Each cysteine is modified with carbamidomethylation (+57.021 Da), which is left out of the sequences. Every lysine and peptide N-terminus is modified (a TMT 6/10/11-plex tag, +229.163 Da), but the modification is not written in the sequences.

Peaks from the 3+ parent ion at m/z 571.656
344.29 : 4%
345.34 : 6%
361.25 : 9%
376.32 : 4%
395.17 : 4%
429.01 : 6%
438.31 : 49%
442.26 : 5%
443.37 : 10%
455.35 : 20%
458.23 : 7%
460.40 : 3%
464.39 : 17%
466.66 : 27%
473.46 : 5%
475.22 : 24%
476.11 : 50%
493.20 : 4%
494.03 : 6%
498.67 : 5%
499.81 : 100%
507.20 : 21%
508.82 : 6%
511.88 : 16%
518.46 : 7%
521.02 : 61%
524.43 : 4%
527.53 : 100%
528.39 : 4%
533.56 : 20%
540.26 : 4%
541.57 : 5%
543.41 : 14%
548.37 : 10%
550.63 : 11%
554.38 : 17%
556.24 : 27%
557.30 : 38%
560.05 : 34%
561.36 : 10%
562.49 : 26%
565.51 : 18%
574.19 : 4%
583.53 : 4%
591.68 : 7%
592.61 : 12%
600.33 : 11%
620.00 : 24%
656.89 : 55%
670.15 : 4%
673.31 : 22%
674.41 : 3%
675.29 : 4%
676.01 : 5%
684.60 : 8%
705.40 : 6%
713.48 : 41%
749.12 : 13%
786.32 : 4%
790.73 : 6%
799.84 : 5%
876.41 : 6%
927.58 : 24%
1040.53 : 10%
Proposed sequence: LWAPTELVVNGER
Confidence in the match: 99%
Alternative assignments: none
Mods: only the fixed ones; Bond coverage: 9 of 12; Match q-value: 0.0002
Ion assignments:
y3	361.25
b6-H2O^2+	455.35
b6^2+	464.39
y4	475.22
y9^2+	508.82
b7-H2O^2+	511.88
b7^2+	521.02
y10-H2O^2+	548.37
y5-H2O	556.24
y10^2+	557.30
b8-H2O^2+	561.36
y5	574.19
y11^2+	592.61
b3	600.33
b9^2+	620.00
y6	673.31
y6 M+1	674.41
b11^2+	705.40
y7	786.32
b6	927.58
b7	1040.53

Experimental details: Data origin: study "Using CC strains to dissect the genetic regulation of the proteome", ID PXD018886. This one is from Mus musculus. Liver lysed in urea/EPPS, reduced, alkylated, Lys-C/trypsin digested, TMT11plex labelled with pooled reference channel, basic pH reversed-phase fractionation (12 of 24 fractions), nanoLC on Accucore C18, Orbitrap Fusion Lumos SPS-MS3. Conditions of this sample: material: liver; strain: Collaborative Cross inbred strains (mixed); mixed: 10 Collaborative Cross mice of both sexes plus pooled reference channel. The digesting enzyme was trypsin. The instrument was Orbitrap Fusion Lumos, and the fragmentation method was CID. Fragment m/z values are accurate only to about 0.5.